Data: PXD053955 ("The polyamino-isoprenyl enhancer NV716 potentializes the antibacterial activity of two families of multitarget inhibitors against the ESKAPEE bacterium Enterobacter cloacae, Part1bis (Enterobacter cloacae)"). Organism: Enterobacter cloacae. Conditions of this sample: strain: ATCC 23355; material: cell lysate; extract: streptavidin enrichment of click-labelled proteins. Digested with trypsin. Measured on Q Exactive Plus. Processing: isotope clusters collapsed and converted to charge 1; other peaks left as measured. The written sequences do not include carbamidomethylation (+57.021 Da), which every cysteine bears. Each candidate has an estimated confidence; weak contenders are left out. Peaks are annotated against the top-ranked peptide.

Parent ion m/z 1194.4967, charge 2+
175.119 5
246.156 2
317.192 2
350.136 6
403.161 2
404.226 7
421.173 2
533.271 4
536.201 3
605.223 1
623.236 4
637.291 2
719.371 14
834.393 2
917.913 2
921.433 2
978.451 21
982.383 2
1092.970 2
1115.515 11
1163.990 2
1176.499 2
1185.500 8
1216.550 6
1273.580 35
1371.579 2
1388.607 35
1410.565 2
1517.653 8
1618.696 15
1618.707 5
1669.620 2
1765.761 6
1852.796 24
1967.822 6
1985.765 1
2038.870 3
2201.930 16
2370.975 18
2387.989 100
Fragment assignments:
y1 +R 175.119
y2 +A 246.156
y3 +A 317.192
y4 +S 404.226
y5 +E 533.271
y7 +SV 719.371
y8 +D 834.393
y9 +S 921.433
y10 +G 978.451
y11 +H 1115.515
y12 +T 1216.550
y13 +G 1273.580
y13(2+) 637.291
y14 +N(deam) 1388.607
y15 +E 1517.653
y16 +T 1618.696
y17 +F 1765.761
y18 +S 1852.796
y19 +D 1967.822
y20 +A 2038.870
y21 +Y 2201.930
b3 +ADY 350.136
b4 +A 421.173
b5 +D 536.201
b6 +S 623.236
b13 1410.565
b16 +GSD 1669.620
y14-NH3 1371.579
y21-NH3(2+) 1092.970
b4-H2O 403.161
b6-H2O 605.223
b9-H2O 982.383
precursor-H2O(2+) 1185.500
precursor 2387.989
Proposed peptide: ADYADSFTEN(deam)GTHGSDSVESAAR 99%
Calculated mass: 2386.9786 Da; Precursor mass error: +0.1 ppm; Explained intensity: 92%; Backbone bonds with an ion: 20 of 22; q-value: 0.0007; Source protein: Nucleoside diphosphate kinase (ndk, A0A4Q2ECW4); Species: Enterobacter cloacae; Precursor neutral mass: 2386.979 Da; Residues the ladder does not order: A1-D2, S17-V18